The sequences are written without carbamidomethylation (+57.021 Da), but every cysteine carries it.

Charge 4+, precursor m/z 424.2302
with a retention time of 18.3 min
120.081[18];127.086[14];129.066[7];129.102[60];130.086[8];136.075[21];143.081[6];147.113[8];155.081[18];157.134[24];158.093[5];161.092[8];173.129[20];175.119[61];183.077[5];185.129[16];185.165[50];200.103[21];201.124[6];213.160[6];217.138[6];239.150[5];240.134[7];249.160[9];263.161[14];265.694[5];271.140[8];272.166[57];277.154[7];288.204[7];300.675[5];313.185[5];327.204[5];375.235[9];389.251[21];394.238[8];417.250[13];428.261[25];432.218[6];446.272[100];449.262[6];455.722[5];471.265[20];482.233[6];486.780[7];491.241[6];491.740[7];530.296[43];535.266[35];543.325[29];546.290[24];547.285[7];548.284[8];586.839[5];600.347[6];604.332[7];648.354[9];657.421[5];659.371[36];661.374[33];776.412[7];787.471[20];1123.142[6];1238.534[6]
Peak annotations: imm F at 120.081 | y1-NH3 at 158.093 | y1 at 175.119 | y5-H2O(2+) at 263.161 | y5(2+) at 272.166 | y2 at 288.204 | y6(2+) at 300.675 | y3 at 389.251 | y4-H2O at 428.261 | y4 at 446.272 | b7(2+) at 455.722 | b8-H2O(2+) at 482.233 | b8(2+) at 491.241 | b8(2+) 13C at 491.740 | y5 at 543.325 | y6 at 600.347
ID: KFKEM[Oxidation]TEALGPGTIR
Posterior probability: 99%
Other possibilities: none close
Modifications: oxidation on M5; Error: +2.8 ppm; Backbone bonds with an ion: 8 of 14; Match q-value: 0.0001; Observed mass: 1692.892 Da

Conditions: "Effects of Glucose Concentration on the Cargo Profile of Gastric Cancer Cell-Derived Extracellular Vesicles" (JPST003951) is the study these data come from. The sample was obtained from Mus musculus. The sample: strain: GAN-KP gastric cancer cells; material: extracellular vesicles from conditioned medium. Protease: trypsin. Instrument for these spectra: Q Exactive.